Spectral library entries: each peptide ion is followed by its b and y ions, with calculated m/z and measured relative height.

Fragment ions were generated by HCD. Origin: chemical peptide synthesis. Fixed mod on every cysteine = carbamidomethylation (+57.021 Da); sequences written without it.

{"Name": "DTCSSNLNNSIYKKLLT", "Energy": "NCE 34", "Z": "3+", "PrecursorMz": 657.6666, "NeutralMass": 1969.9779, "ions": [[120.066, 38, "y1"], [217.082, 100, "b2"], [233.150, 37, "y2"], [346.234, 3, "y3"], [377.113, 21, "b3"], [383.247, 9, "y6++"], [439.789, 5, "y7++"], [464.145, 3, "b4"], [474.329, 34, "y4"], [483.305, 3, "y8++"], [540.327, 8, "y9++"], [597.348, 22, "y10++"], [602.424, 21, "y5"], [653.890, 20, "y11++"], [710.912, 13, "y12++"], [754.428, 30, "y13++"], [765.487, 32, "y6"], [797.944, 38, "y14++"], [877.959, 20, "y15++"], [965.603, 7, "y8"], [1079.646, 7, "y9"], [1193.689, 10, "y10"]]}

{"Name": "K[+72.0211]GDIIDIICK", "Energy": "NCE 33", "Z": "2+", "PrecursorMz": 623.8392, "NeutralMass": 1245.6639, "ions": [[147.113, 19, "y1"], [258.145, 32, "b2"], [373.172, 100, "b3"], [486.256, 21, "b4"], [599.340, 10, "b5"], [714.367, 18, "b6"], [827.451, 8, "b7"], [940.535, 2, "b8"], [1046.555, 26, "y9"]]}

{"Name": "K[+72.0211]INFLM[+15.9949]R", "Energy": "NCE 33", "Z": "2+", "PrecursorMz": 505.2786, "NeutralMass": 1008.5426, "ions": [[175.119, 71, "y1"], [314.207, 31, "b2"], [322.154, 9, "y2"], [405.221, 3, "y6++"], [428.250, 12, "b3"], [435.238, 11, "y3"], [575.319, 4, "b4"], [582.307, 18, "y4"], [696.350, 100, "y5"], [809.434, 25, "y6"]]}

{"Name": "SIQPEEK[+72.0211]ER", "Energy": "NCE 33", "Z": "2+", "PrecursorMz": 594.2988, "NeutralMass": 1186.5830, "ions": [[175.119, 6, "y1"], [201.123, 13, "b2"], [304.162, 4, "y2"], [329.182, 5, "b3"], [430.211, 9, "y6++"], [494.241, 1, "y7++"], [504.278, 7, "y3"], [633.320, 8, "y4"], [762.363, 8, "y5"], [859.416, 100, "y6"], [987.474, 12, "y7"]]}

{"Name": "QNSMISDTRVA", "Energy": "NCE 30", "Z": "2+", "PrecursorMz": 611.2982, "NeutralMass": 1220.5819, "ions": [[189.123, 2, "y2"], [243.109, 17, "b2"], [330.141, 12, "b3"], [345.224, 3, "y3"], [446.272, 69, "y4"], [461.181, 5, "b4"], [561.299, 16, "y5"], [566.774, 2, "b10++"], [574.265, 2, "b5"], [648.331, 100, "y6"], [761.415, 54, "y7"], [892.456, 19, "y8"], [979.488, 34, "y9"], [1093.531, 6, "y10"]]}

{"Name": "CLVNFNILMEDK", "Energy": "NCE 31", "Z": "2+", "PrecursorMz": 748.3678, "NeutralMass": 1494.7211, "ions": [[147.113, 8, "y1"], [262.140, 15, "y2"], [274.122, 100, "b2"], [373.190, 41, "b3"], [391.182, 12, "y3"], [487.233, 3, "b4"], [522.223, 42, "y4"], [634.302, 2, "b5"], [635.307, 39, "y5"], [748.391, 56, "y6"], [862.434, 34, "y7"], [1009.502, 33, "y8"], [1123.545, 84, "y9"], [1222.614, 75, "y10"], [1335.698, 2, "y11"]]}

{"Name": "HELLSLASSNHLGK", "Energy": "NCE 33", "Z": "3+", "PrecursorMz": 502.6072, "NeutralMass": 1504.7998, "ions": [[147.113, 100, "y1"], [204.134, 21, "y2"], [267.109, 44, "b2"], [317.218, 11, "y3"], [371.696, 14, "y7++"], [380.193, 26, "b3"], [407.214, 5, "y8++"], [454.277, 7, "y4"], [493.277, 36, "b4"], [568.320, 8, "y5"], [580.309, 66, "b5"], [655.352, 13, "y6"], [693.393, 23, "b6"], [742.384, 50, "y7"], [764.430, 7, "b7"], [813.421, 44, "y8"], [926.505, 7, "y9"], [1052.537, 6, "b10"]]}

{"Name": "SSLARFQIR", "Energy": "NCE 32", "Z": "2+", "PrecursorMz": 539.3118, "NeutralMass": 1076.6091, "ions": [[175.071, 26, "b2"], [175.119, 100, "y1"], [288.155, 19, "b3"], [288.203, 9, "y2"], [359.193, 7, "b4"], [360.219, 4, "y5++"], [416.262, 8, "y3"], [452.280, 9, "y7++"], [495.796, 6, "y8++"], [515.294, 29, "b5"], [563.330, 50, "y4"], [662.362, 8, "b6"], [719.431, 3, "y5"], [790.421, 46, "b7"], [903.505, 51, "b8"]]}